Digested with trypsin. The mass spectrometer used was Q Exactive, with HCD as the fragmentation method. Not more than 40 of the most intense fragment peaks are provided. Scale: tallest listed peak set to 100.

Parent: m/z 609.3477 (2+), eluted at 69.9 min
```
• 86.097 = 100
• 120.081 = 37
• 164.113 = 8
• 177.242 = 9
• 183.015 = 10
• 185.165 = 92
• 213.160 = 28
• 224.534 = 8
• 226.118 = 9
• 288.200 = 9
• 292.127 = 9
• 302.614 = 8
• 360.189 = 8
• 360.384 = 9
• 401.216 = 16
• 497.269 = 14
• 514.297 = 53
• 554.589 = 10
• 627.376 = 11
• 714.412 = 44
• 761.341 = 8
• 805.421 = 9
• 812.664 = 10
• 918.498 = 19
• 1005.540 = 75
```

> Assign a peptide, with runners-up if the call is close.
VLSGFSLPERL - 0.99

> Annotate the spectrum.
86.097 imm L/I, 120.081 imm F, 185.165 a2, 213.160 b2, 288.200 y2, 292.127 int SGF, 497.269 y4-NH3, 514.297 y4, 627.376 y5, 714.412 y6, 918.498 y8, 1005.540 y9

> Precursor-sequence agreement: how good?
The computed m/z is 609.3481; the error is therefore -0.6 ppm.